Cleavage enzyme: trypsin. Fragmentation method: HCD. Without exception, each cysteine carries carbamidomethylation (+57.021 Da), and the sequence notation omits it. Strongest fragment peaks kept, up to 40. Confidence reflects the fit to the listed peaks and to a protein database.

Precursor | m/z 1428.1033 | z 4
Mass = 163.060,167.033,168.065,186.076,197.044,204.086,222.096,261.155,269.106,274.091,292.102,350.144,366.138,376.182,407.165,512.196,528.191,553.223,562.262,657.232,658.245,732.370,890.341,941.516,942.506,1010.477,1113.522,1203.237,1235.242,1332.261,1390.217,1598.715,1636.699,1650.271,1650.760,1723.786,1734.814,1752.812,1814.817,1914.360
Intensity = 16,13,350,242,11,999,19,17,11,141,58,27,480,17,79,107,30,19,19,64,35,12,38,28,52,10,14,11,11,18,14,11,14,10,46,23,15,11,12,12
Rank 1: none found